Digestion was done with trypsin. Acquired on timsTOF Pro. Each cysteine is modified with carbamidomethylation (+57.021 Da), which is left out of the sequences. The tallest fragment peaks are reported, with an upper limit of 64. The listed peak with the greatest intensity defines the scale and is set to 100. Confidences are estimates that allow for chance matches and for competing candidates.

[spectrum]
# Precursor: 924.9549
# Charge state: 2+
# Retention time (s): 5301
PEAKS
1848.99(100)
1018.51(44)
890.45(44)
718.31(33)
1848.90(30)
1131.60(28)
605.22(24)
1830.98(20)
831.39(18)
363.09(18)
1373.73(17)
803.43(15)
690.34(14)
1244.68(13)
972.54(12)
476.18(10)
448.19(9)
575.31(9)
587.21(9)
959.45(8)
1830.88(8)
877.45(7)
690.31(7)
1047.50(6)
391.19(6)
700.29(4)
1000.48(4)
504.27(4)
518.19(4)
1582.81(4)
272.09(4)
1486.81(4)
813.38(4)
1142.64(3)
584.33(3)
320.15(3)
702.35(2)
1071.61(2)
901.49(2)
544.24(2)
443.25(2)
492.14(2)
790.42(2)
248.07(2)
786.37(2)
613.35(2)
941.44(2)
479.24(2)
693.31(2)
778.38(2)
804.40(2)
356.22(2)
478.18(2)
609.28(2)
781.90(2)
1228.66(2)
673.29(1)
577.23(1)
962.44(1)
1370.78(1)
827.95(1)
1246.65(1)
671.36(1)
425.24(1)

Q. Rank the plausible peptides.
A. SCDIELLQSLDALTDR
P(correct): 0.99

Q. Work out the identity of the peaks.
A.
391.19: y3
504.27: y4
575.31: y5
690.34: y6
803.43: y7
890.45: y8
1018.51: y9
1131.60: y10
1244.68: y11
1373.73: y12
1486.81: y13
248.07: b2
363.09: b3
476.18: b4
605.22: b5
718.31: b6
831.39: b7
959.45: b8
587.21: b5-H2O
700.29: b6-H2O
813.38: b7-H2O
941.44: b8-H2O
448.19: a4
577.23: a5
690.31: a6
1848.90: parent
518.19: internal CDIE